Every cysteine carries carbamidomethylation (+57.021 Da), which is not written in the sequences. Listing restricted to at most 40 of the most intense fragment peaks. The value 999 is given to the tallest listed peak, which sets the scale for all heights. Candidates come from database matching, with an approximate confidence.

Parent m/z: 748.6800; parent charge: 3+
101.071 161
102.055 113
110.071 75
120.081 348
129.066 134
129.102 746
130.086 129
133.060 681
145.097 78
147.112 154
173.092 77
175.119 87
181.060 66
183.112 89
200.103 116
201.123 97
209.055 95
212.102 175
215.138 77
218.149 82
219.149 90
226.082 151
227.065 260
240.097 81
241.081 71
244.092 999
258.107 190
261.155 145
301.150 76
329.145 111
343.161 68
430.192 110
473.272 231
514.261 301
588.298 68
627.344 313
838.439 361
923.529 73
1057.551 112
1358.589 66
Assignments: y1 = 147.112, y2 = 218.149, y5 = 473.272, y6 = 588.298, y12 = 1358.589, b2 = 244.092, b3 = 343.161, y1-H2O = 129.102, y1-NH3 = 130.086, y2-NH3 = 201.123, b2-H2O = 226.082, b2-NH3 = 227.065, int. TAQ = 301.150, int. AQE = 329.145, int. TAQE = 430.192, immonium Q = 101.071, immonium E = 102.055, immonium H = 110.071, immonium F = 120.081
Candidate: DQVTAQEIFQDNHEDGPTAK as its M+1 isotope 0.90
Formula: C94H143N27O37; Calculated mass: 2242.0138 Da; Share of listed intensity explained: 54%; Source protein: X-ray repair cross-complementing protein 5 (XRCC5, P13010); Residues whose order the peaks leave open: D1-Q2, T4-I8, F9-E14, G16-T18

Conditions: Sampled organism(s): Homo sapiens. Recorded for this sample: strain: HUVEC (primary human umbilical vein endothelial cells); material: endothelial cells; extract: cytoplasmic protein fraction; treatment: untreated control; method: Q Exactive, data-dependent acquisition, label-free. Proteins were subjected to digestion with trypsin. Note that fragmentation was by HCD.